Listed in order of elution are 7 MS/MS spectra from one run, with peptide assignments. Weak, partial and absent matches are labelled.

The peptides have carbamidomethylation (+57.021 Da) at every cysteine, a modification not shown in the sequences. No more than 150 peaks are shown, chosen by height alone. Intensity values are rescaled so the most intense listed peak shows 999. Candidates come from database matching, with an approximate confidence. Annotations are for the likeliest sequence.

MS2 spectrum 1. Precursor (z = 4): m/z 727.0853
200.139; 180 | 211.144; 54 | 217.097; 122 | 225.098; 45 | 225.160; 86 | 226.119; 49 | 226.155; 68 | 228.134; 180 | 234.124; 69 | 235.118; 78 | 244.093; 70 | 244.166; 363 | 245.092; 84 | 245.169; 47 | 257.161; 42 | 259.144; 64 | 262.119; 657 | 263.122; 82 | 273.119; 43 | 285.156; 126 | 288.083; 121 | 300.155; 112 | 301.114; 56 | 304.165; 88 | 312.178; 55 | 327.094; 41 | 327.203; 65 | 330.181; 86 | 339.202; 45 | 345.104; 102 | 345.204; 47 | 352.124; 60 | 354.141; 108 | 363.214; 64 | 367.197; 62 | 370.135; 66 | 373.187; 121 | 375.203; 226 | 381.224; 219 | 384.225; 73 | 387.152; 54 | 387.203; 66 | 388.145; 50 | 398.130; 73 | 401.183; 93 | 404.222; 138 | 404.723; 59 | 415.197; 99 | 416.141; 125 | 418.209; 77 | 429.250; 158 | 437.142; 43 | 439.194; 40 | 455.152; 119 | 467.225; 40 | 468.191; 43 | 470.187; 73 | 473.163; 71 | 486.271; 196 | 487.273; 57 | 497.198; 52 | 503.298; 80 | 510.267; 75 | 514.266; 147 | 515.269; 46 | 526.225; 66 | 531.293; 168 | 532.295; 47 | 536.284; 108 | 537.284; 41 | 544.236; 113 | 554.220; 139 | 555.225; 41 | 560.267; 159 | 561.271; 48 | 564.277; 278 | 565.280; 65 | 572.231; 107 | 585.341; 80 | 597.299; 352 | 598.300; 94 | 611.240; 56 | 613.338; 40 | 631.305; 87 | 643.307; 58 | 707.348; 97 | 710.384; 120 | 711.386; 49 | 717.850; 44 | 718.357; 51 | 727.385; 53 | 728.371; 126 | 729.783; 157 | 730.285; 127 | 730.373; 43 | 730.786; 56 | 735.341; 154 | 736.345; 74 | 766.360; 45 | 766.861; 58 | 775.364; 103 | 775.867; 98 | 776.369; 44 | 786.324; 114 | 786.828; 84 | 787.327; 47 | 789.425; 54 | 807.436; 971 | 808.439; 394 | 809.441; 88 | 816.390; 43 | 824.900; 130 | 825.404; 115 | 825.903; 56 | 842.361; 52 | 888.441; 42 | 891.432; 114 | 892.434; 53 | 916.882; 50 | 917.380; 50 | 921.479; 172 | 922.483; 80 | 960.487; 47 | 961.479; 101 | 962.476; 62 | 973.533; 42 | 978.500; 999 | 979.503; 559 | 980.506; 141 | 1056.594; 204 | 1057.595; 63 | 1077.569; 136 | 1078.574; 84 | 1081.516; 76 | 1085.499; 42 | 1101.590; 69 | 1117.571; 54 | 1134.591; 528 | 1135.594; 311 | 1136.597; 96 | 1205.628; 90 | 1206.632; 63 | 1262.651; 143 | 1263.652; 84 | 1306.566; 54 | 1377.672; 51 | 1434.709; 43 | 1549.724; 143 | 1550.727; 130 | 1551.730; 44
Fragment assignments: 560.267 = y5, 631.305 = y6 +A, 730.373 = y7 +V, 888.441 = y9 +SA, 225.098 = b2 +HS, 729.783 = b12 2+, 786.324 = b13 2+ +L, 916.882 = b15 2+ +FN, 561.271 = y5 isotope, 730.285 = b12 2+ isotope, 730.786 = b12 2+ 2nd isotope, 786.828 = b13 2+ isotope, 787.327 = b13 2+ 2nd isotope, 917.380 = b15 2+ isotope
Best candidate: HSYVMENSHDEELFNIASAVAPSNDK as its M+1 isotope
P(correct): 0.75
Not ruled out: another sequence or form, 0.25

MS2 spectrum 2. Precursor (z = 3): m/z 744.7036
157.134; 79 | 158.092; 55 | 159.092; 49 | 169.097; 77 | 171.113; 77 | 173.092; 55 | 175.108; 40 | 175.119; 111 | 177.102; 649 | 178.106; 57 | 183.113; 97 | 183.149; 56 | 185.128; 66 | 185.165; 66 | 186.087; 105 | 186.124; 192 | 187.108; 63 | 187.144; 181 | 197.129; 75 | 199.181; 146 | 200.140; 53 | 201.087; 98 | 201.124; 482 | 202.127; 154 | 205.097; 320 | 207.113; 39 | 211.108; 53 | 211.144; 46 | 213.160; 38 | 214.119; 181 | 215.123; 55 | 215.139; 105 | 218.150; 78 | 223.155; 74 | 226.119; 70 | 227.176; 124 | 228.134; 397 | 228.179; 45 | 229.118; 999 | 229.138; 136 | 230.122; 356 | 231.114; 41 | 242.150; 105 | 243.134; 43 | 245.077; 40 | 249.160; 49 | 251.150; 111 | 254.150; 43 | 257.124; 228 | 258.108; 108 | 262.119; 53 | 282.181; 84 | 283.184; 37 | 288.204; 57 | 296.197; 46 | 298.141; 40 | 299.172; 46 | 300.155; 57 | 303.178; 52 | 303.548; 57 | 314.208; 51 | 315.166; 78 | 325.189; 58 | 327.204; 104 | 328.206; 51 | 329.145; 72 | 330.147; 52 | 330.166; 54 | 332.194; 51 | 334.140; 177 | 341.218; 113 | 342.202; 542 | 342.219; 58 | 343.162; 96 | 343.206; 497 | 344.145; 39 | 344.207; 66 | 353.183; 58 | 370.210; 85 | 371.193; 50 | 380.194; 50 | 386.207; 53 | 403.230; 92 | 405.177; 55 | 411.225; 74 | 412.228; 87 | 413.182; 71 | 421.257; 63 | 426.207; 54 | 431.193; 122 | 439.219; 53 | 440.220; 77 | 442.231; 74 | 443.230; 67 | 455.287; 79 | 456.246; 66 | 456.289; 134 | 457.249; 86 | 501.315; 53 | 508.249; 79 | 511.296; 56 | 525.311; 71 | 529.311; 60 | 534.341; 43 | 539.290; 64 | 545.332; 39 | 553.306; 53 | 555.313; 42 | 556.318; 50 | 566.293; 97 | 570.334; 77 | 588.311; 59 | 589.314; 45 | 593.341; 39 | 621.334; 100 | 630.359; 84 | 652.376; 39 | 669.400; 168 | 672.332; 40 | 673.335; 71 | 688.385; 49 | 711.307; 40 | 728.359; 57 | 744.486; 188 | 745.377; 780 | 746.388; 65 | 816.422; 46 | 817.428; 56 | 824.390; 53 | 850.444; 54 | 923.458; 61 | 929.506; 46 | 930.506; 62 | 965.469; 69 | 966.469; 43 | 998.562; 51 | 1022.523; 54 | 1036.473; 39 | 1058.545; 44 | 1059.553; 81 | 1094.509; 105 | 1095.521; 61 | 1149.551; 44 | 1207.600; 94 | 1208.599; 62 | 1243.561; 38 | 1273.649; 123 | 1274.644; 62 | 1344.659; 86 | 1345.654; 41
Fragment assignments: 218.150 = y2 +AK, 332.194 = y3 +N, 403.230 = y4 +A, 566.293 = y5 +Y, 850.444 = y8 +GNI, 965.469 = y9 +N[Deamidated], 1094.509 = y10 +E, 1207.600 = y11 +L, 1344.659 = y12 +H, 205.097 = b2 +GF, 334.140 = b3 +E, 405.177 = b4 +A, 200.140 = y2-H2O, 201.124 = y2-NH3, 315.166 = y3-NH3, 386.207 = y4-NH3, 177.102 = a2, 242.150 = int. ALG, 257.124 = int. ANA, 258.108 = int. GAE, 371.193 = int. EALG, 380.194 = int. EIH, 178.106 = a2 isotope, 202.127 = y2-NH3 isotope, 966.469 = y9 isotope, 1095.521 = y10 isotope, 1208.599 = y11 isotope, 1345.654 = y12 isotope
Best candidate: GFEALGAEIHLEN[Deamidated]GNIYANAK
P(correct): 0.98
Error: +1.4 ppm | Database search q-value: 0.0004 | Protein match: UDP-N-acetylglucosamine 1-carboxyvinyltransferase 1 (murA1, Q931H5)

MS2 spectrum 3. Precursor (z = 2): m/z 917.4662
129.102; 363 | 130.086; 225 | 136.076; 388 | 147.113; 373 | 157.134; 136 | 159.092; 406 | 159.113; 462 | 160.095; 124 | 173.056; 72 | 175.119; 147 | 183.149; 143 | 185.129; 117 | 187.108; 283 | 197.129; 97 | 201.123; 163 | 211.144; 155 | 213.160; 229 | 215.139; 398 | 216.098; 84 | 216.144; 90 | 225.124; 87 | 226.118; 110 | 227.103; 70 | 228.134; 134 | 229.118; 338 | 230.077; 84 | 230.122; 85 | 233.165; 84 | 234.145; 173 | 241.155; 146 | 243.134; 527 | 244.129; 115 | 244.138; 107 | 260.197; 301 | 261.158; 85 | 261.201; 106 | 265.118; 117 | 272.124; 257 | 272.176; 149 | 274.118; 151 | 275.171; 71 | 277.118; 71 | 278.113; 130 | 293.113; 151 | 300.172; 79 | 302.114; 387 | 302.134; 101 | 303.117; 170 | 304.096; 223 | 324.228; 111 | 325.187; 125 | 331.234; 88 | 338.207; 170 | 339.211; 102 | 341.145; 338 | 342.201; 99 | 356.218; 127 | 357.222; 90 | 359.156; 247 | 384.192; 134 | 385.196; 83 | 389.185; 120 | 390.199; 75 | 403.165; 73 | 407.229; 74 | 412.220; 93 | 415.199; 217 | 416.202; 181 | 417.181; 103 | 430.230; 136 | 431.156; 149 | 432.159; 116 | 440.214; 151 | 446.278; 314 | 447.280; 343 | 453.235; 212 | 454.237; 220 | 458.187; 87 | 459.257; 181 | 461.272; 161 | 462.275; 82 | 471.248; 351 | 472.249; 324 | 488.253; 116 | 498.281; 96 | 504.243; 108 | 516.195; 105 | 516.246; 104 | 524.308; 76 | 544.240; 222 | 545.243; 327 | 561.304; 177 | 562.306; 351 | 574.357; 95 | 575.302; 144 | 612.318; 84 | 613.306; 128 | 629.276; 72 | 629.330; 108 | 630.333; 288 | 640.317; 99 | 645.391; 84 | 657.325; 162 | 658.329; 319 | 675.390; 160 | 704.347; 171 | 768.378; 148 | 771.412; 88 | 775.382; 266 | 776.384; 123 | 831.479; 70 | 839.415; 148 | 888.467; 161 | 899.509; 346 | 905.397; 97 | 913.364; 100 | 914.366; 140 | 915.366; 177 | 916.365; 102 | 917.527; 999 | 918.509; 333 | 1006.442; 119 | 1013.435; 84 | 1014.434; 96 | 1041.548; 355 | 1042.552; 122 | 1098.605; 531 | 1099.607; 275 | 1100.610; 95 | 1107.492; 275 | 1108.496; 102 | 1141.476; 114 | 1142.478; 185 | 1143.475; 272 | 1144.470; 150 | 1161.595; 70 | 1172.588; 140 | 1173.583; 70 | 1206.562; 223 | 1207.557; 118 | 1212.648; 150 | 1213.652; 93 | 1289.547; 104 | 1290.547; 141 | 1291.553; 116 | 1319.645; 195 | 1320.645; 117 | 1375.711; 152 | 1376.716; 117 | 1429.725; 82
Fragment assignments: 147.113 = y1 +K, 260.197 = y2 +I, 331.234 = y3 +A, 575.302 = y5 +ED, 704.347 = y6 +E, 775.382 = y7 +A, 888.467 = y8 +L, 1098.605 = y10 +PL, 1212.648 = y11 +N, 1375.711 = y12 +Y, 187.108 = b2 +SV, 302.134 = b3 +D, 359.156 = b4 +G, 129.102 = y1-H2O, 130.086 = y1-NH3, 341.145 = b4-H2O, 440.214 = b5-H2O, 159.113 = a2, 272.124 = int. VDG, 324.228 = int. PLL, 325.187 = int. NPL, 488.253 = int. YNPL, 524.308 = int. PLLAE, 136.076 = immonium Y, 261.201 = y2 isotope, 776.384 = y7 isotope, 1099.607 = y10 isotope, 1100.610 = y10 2nd isotope, 1213.652 = y11 isotope, 1376.716 = y12 isotope
Best candidate: SVDGVYNPLLAEEDAIK as its M+1 isotope
P(correct): 0.99
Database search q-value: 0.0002

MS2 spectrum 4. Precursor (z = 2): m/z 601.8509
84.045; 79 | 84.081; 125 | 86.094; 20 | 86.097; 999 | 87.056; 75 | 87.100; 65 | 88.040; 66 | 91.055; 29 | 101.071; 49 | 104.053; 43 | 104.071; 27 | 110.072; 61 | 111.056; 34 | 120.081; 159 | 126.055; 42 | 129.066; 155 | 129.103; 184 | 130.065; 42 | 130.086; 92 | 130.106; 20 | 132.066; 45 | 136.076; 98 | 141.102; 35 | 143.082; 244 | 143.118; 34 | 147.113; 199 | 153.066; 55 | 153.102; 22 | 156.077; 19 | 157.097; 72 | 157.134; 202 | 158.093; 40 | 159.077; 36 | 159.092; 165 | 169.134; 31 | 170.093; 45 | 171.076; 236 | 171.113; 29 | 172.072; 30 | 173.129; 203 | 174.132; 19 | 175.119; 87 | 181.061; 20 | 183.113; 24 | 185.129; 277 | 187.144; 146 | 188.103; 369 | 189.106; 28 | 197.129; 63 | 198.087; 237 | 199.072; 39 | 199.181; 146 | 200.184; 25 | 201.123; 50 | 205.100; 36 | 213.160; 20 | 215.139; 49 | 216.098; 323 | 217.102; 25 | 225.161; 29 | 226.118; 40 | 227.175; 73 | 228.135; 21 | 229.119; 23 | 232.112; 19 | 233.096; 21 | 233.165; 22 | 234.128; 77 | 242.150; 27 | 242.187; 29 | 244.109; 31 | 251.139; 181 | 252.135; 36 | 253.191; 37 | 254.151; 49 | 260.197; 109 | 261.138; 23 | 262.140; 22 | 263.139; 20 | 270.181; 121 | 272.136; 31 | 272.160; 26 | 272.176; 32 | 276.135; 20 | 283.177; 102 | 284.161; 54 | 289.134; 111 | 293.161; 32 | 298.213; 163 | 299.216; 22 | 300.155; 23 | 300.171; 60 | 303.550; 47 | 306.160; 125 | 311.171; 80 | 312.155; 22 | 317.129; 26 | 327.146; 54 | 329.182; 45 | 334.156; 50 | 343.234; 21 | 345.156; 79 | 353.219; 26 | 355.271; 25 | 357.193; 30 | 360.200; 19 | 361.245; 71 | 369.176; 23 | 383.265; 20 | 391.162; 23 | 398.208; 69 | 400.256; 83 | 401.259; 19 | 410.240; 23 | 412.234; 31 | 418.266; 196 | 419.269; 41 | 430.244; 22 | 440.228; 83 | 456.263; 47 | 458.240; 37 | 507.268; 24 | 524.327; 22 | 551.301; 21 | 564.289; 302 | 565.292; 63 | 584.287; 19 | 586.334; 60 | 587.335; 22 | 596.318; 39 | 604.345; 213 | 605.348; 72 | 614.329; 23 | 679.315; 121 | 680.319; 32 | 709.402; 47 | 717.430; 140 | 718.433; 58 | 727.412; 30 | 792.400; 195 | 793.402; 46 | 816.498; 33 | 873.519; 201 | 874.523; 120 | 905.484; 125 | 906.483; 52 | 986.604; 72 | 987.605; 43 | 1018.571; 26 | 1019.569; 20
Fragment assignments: 175.119 = y1 +R, 360.200 = y3 +AN, 507.268 = y4 +F, 564.289 = y5 +G, 679.315 = y6 +D, 792.400 = y7 +L, 905.484 = y8 +I, 1018.571 = y9 +I, 185.129 = b2 +AL, 298.213 = b3 +I, 158.093 = y1-NH3, 272.136 = y2-NH3, 157.134 = a2, 276.135 = int. GFA, 391.162 = int. DGFA, 86.097 = immonium L/I, 87.056 = immonium N, 88.040 = immonium D, 120.081 = immonium F, 87.100 = immonium L/I isotope, 299.216 = b3 isotope, 565.292 = y5 isotope, 680.319 = y6 isotope, 793.402 = y7 isotope, 906.483 = y8 isotope, 1019.569 = y9 isotope
Best candidate: ALIILDGFANR
P(correct): 0.99
Error: +4.4 ppm | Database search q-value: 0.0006 | Protein match: 2,3-bisphosphoglycerate-independent phosphoglycerate mutase (gpmI, P64269)

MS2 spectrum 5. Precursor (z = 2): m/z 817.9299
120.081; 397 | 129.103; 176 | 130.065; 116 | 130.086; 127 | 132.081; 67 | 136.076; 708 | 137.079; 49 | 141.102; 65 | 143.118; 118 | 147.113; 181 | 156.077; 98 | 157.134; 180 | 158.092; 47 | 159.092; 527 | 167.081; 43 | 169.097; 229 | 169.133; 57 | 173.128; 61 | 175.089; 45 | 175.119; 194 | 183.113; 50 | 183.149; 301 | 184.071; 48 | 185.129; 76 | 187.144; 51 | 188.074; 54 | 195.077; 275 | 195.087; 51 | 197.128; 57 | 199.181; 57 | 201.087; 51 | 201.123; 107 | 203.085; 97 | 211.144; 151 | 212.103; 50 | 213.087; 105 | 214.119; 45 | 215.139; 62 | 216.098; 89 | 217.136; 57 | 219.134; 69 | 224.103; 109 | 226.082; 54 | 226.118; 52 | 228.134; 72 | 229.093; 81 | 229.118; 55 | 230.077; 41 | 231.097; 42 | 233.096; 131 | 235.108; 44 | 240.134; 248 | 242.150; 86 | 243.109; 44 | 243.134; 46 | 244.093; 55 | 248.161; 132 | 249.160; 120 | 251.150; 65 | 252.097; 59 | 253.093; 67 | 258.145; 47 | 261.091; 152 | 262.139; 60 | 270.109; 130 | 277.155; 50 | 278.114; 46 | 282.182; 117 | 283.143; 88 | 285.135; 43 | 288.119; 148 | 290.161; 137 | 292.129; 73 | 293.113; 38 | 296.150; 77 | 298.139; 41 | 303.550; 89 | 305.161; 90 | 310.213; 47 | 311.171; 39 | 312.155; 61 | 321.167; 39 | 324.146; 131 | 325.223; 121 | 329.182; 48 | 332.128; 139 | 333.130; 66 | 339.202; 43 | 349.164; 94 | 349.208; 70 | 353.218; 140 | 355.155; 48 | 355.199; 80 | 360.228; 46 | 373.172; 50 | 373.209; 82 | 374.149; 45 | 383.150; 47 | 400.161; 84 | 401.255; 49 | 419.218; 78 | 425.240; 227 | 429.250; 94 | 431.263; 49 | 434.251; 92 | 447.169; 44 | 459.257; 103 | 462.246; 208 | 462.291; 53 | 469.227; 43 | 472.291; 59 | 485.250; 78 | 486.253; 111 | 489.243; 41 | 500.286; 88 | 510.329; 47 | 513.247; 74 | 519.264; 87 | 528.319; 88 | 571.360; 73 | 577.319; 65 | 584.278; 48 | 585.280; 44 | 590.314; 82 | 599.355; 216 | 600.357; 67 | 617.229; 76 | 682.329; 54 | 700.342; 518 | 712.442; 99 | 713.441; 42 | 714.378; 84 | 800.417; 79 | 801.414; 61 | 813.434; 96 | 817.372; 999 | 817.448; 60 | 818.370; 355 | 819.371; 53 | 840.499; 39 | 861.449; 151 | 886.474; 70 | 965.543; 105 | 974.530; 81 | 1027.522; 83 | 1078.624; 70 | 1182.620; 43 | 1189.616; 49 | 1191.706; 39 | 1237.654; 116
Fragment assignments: 219.134 = y2 +IS, 169.097 = b2 +AP, 240.134 = b3 +A, 353.218 = b4 +I, 500.286 = b5 +F, 599.355 = b6 +V, 712.442 = b7 +I, 840.499 = b8 +Q, 1182.620 = b11 +NNN, 201.123 = y2-H2O, 141.102 = a2, 325.223 = a4, 472.291 = a5, 571.360 = a6, 120.081 = immonium F, 136.076 = immonium Y, 137.079 = immonium Y isotope, 600.357 = b6 isotope, 713.441 = b7 isotope
Best candidate: APAIFVIQNNNYAIS
P(correct): 0.80
Not ruled out: another sequence or form, 0.20

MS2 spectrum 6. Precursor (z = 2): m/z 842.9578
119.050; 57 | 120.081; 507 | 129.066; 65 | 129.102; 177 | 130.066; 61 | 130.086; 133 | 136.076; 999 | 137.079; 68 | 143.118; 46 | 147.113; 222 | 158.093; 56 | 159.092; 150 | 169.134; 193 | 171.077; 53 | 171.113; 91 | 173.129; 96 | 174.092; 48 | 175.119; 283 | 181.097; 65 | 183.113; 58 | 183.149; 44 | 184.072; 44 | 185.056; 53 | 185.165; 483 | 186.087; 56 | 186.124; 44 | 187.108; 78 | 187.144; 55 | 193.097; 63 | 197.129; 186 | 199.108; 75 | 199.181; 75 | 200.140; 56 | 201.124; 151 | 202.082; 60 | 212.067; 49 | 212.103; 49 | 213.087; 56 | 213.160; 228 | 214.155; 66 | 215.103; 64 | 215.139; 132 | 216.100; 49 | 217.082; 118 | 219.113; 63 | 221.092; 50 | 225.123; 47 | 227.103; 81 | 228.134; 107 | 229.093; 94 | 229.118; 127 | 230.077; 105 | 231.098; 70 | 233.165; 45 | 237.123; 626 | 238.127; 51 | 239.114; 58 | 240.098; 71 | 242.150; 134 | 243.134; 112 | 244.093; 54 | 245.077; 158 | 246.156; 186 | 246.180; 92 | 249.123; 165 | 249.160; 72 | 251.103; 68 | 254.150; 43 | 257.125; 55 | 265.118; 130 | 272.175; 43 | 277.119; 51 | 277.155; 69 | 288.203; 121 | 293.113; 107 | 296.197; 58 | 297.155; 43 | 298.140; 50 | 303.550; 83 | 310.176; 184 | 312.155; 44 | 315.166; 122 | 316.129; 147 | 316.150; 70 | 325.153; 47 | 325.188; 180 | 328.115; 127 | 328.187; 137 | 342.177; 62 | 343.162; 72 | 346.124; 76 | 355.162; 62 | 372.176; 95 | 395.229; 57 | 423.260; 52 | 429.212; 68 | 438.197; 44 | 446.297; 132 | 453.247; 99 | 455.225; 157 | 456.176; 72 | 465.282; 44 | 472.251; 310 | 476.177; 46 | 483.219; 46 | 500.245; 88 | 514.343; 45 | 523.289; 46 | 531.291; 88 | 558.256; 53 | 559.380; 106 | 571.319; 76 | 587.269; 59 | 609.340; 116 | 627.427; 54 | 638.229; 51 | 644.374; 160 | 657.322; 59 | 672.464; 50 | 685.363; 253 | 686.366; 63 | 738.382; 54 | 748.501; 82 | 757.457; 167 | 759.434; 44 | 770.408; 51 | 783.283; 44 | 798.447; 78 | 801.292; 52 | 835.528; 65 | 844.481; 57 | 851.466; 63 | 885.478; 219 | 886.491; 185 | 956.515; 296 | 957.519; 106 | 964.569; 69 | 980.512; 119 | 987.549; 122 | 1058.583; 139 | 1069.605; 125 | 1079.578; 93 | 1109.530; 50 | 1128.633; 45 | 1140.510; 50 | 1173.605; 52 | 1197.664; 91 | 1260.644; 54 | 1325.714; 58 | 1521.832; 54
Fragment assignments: 147.113 = y1 +K, 246.180 = y2 +V, 446.297 = y4 +TV, 559.380 = y5 +L, 672.464 = y6 +I, 835.528 = y7 +Y, 964.569 = y8 +E, 213.160 = b2 +IV, 328.187 = b3 +D, 129.102 = y1-H2O, 130.086 = y1-NH3, 310.176 = b3-H2O, 185.165 = a2, 328.115 = int. DET-H2O, 346.124 = int. DET, 456.176 = int. YEY, 136.076 = immonium Y, 137.079 = immonium Y isotope
Best candidate: IVDETYEYILTVVK
P(correct): 0.95
Error: +2.3 ppm | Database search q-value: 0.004

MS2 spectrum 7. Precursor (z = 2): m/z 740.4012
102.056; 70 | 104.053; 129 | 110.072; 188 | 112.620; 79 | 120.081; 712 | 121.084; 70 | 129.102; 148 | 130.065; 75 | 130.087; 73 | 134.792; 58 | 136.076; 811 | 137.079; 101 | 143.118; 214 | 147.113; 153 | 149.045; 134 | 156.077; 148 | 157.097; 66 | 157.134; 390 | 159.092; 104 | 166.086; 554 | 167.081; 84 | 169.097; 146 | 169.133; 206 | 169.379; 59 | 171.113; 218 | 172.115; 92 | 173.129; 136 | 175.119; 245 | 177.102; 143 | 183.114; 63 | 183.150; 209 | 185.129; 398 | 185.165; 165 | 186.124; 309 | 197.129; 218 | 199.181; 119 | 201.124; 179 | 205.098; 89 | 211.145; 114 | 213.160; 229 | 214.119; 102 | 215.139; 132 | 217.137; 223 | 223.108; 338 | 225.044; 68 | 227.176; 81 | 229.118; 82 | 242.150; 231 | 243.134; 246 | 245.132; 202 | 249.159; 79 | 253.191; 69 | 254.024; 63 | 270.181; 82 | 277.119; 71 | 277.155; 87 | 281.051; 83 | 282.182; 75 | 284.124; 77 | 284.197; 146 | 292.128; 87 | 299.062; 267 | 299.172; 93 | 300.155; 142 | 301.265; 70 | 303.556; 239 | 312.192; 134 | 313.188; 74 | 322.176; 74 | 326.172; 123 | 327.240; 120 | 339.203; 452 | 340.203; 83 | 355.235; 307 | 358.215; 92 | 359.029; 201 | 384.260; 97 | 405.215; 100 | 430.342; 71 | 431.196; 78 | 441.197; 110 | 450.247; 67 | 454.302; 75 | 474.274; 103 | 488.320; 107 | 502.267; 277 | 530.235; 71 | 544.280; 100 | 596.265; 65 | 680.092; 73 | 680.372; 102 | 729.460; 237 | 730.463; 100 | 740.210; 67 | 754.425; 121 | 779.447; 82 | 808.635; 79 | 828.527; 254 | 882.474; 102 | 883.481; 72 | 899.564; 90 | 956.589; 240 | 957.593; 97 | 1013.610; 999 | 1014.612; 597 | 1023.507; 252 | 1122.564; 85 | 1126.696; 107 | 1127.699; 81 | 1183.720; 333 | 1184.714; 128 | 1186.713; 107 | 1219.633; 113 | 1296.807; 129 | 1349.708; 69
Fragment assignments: 166.086 = y1 +F, 223.108 = y2 +G, 322.176 = y3 +V, 245.132 = b2 +ML, 358.215 = b3 +L, 544.280 = b5 +GE, 882.474 = b8 +PIQ, 205.098 = y2-H2O, 217.137 = a2, 270.181 = int. IVG, 284.124 = int. GEP, 284.197 = int. LLG, 300.155 = int. LGE, 339.203 = int. PIQ, 405.215 = int. IQY, 502.267 = int. PIQY, 102.056 = immonium E, 104.053 = immonium M, 120.081 = immonium F, 136.076 = immonium Y, 121.084 = immonium F isotope, 137.079 = immonium Y isotope, 340.203 = int. PIQ isotope, 883.481 = b8 isotope
Best candidate: MLLGEPIQYIVGF
P(correct): 0.95
Error: +2.4 ppm | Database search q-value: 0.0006

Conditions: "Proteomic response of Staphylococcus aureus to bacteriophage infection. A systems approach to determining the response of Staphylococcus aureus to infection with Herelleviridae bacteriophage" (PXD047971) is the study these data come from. Sample: Staphylococcus aureus. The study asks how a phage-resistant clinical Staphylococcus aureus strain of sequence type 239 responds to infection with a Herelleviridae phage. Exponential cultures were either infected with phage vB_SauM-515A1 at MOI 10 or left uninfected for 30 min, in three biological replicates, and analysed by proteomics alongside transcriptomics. Sample conditions: strain: SA191REV (sequence type 239); material: cells; medium: LB. Digestion enzyme: trypsin. The mass spectrometer was Q Exactive HF.